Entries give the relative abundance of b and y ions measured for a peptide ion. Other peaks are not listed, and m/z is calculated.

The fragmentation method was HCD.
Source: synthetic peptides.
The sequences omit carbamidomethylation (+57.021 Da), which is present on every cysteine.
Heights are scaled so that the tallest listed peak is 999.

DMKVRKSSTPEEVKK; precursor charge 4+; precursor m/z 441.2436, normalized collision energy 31
147.113; 433 [y1]
187.642; 233 [y3++]
247.075; 133 [b2]
275.208; 400 [y2]
365.211; 833 [y6++]
374.276; 400 [y3]
377.538; 433 [b10+++]
420.552; 200 [b11+++]
463.268; 133 [y12+++]
474.238; 133 [b4]
503.319; 799 [y4]
505.967; 466 [y13+++]
517.277; 999 [b9++]
549.647; 100 [y14+++]
630.339; 366 [b5]
632.361; 366 [y5]
694.399; 166 [y12++]
694.846; 200 [b12++]
729.414; 300 [y6]

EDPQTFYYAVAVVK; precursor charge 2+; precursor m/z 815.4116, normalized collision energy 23
147.113; 20 [y1]
245.077; 20 [b2]
246.181; 30 [y2]
345.250; 20 [y3]
416.287; 40 [y4]
470.188; 20 [b4]
515.355; 20 [y5]
571.236; 40 [b5]
586.392; 30 [y6]
693.377; 999 [y12++]
718.304; 40 [b6]
749.456; 80 [y7]
750.890; 20 [y13++]
881.368; 20 [b7]
912.519; 180 [y8]
1059.587; 130 [y9]
1160.635; 110 [y10]
1288.694; 10 [y11]
1385.746; 20 [y12]

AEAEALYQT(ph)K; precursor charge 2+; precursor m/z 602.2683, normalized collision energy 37
147.113; 40 [y1]
201.087; 999 [b2]
272.124; 400 [b3]
328.127; 50 [y2]
401.167; 50 [b4]
456.185; 40 [y3]
472.204; 20 [b5]
619.249; 220 [y4]
732.333; 110 [y5]
803.370; 130 [y6]
932.412; 30 [y7]
1003.450; 90 [y8]

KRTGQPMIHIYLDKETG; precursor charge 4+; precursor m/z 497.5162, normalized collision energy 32
177.087; 350 [y2]
222.140; 140 [b4++]
286.169; 40 [b5++]
306.130; 10 [y3]
334.696; 40 [b6++]
350.527; 240 [b9+++]
388.222; 50 [b10+++]
400.216; 180 [b7++]
413.203; 30 [y7++]
434.225; 120 [y4]
442.576; 60 [b11+++]
443.272; 140 [b4]
456.758; 290 [b8++]
469.745; 90 [y8++]
472.911; 210 [y12+++]
518.613; 30 [b13+++]
525.287; 999 [b9++]
538.275; 100 [y9++]
549.251; 150 [y5]
571.331; 160 [b5]
581.829; 130 [b10++]
594.817; 70 [y10++]
604.326; 70 [b15+++]
620.321; 30 [y16+++]
660.337; 60 [y11++]
662.336; 210 [y6]
663.361; 110 [b11++]
708.863; 280 [y12++]
719.903; 30 [b12++]
777.417; 70 [b13++]
799.424; 30 [b7]
825.399; 240 [y7]
912.508; 70 [b8]
938.483; 40 [y8]
1075.542; 20 [y9]

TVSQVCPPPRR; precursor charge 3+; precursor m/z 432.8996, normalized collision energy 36
175.119; 934 [y1]
201.123; 260 [b2]
263.166; 169 [y4++]
311.693; 480 [y5++]
391.708; 298 [y6++]
428.273; 78 [y3]
441.242; 156 [y7++]
505.272; 104 [y8++]
525.326; 195 [y4]
548.788; 999 [y9++]
622.378; 571 [y5]
782.409; 195 [y6]
881.477; 117 [y7]

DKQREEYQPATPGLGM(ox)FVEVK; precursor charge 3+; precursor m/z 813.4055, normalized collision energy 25
147.113; 45 [y1]
246.181; 114 [y2]
375.224; 45 [y3]
539.252; 500 [b8++]
546.792; 954 [y10++]
587.778; 136 [b9++]
597.315; 204 [y11++]
621.361; 23 [y5]
623.297; 522 [b10++]
673.820; 999 [b11++]
681.360; 363 [y13++]
722.347; 23 [b12++]
750.857; 23 [b13++]
786.374; 91 [b6]
807.400; 363 [b14++]
825.417; 114 [y7]
949.437; 68 [b7]
995.523; 68 [y9]
1077.496; 386 [b8]
1092.576; 795 [y10]
1097.018; 23 [b19++]
1098.044; 23 [y19++]
1193.623; 159 [y11]
1245.586; 68 [b10]
1264.661; 23 [y12]
1346.634; 114 [b11]
1361.713; 91 [y13]

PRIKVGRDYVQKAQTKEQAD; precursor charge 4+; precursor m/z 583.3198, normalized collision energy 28
504.632; 666 [b13+++]
543.314; 999 [b9++]
656.878; 666 [b11++]
709.399; 666 [b18+++]
720.925; 666 [b12++]
733.078; 333 [b19+++]

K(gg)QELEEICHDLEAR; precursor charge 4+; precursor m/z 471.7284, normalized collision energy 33
175.119; 230 [y1]
186.106; 20 [b2++]
246.156; 629 [y2]
250.627; 40 [b3++]
338.499; 30 [y8+++]
370.688; 390 [y6++]
371.204; 440 [b2]
375.199; 260 [y3]
450.703; 999 [y7++]
488.283; 400 [y4]
500.246; 969 [b3]
507.245; 470 [y8++]
571.767; 569 [y9++]
572.769; 110 [b8++]
603.310; 719 [y5]
613.330; 260 [b4]
636.288; 569 [y10++]
692.830; 240 [y11++]
740.369; 799 [y6]
742.373; 130 [b5]
757.351; 120 [y12++]
871.416; 50 [b6]
900.399; 669 [y7]
1013.483; 120 [y8]
1142.526; 60 [y9]

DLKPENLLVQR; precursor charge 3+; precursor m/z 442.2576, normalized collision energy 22
175.119; 30 [y1]
201.627; 60 [y3++]
229.118; 50 [b2]
258.169; 80 [y4++]
303.178; 170 [y2]
314.711; 20 [y5++]
349.179; 70 [b6++]
402.246; 999 [y3]
405.721; 90 [b7++]
436.253; 20 [y7++]
462.263; 20 [b8++]
484.780; 20 [y8++]
515.330; 490 [y4]
548.827; 180 [y9++]
583.309; 40 [b5]
628.414; 40 [y5]
697.352; 380 [b6]
810.436; 310 [b7]
923.520; 30 [b8]

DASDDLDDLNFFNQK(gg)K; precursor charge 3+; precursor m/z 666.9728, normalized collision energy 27
147.113; 130 [y1]
187.071; 749 [b2]
274.103; 110 [b3]
389.130; 50 [b4]
389.251; 150 [y2]
389.714; 60 [y5++]
463.248; 60 [y6++]
504.157; 50 [b5]
517.309; 100 [y3]
520.270; 60 [y7++]
631.352; 330 [y4]
634.325; 120 [y9++]
691.839; 240 [y10++]
748.381; 220 [y11++]
778.421; 450 [y5]
805.894; 340 [y12++]
847.295; 50 [b8]
863.408; 400 [y13++]
906.924; 999 [y14++]
925.489; 300 [y6]
1039.532; 430 [y7]
1152.616; 100 [y8]
1267.643; 90 [y9]
1382.670; 70 [y10]

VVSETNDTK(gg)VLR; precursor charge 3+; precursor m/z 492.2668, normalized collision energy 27
175.119; 210 [y1]
199.144; 430 [b2]
286.176; 20 [b3]
288.203; 210 [y2]
315.208; 20 [y4++]
365.732; 60 [y5++]
387.271; 260 [y3]
423.246; 20 [y6++]
480.267; 90 [y7++]
530.791; 539 [y8++]
595.312; 100 [y9++]
629.409; 210 [y4]
630.309; 330 [b6]
638.828; 999 [y10++]
688.362; 200 [y11++]
730.457; 240 [y5]
745.336; 10 [b7]
845.484; 230 [y6]
959.527; 260 [y7]
1060.575; 300 [y8]
1189.617; 20 [y9]
1276.649; 10 [y10]

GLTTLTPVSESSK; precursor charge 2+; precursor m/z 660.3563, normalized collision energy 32
147.113; 20 [y1]
171.113; 200 [b2]
234.145; 30 [y2]
272.160; 150 [b3]
321.177; 100 [y3]
367.190; 60 [y7++]
373.208; 80 [b4]
417.714; 30 [y8++]
450.219; 40 [y4]
474.256; 20 [y9++]
486.292; 40 [b5]
537.251; 220 [y5]
587.340; 30 [b6]
636.320; 40 [y6]
733.373; 999 [y7]
834.420; 799 [y8]
947.504; 260 [y9]
1048.552; 180 [y10]
1149.600; 80 [y11]